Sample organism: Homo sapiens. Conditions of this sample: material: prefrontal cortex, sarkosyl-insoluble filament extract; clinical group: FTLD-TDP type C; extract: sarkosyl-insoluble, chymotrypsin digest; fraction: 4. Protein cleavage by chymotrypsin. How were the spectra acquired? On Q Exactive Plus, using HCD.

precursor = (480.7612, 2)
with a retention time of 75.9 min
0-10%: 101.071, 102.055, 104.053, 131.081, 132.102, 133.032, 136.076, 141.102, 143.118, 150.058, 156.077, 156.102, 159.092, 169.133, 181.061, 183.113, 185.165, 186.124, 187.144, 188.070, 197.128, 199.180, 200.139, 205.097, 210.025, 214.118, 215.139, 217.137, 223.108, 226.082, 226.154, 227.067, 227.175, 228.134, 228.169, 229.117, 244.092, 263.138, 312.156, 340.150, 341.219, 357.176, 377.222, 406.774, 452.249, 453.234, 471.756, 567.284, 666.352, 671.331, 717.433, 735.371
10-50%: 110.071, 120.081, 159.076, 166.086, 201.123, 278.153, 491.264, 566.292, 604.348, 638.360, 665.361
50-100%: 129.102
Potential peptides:
  QDLLNVKM - 99%
Error: -3.3 ppm
Matched intensity: 30%
Bonds covered: 6 of 7
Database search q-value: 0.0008
Peptide ends: one end was not made by the enzyme
Ion assignments: 101.071 (a1), 104.053 (immonium M), 150.058 (y1), 226.082 (b2-H2O), 227.067 (b2-NH3), 244.092 (b2), 278.153 (y2), 340.150 (b3-NH3), 341.219 (int(LLN)), 357.176 (b3), 377.222 (y3), 452.249 (b4-H2O), 453.234 (b4-NH3), 471.756 (precursor-H2O(2+)), 491.264 (y4), 566.292 (b5-H2O), 604.348 (y5), 665.361 (b6-H2O), 717.433 (y6)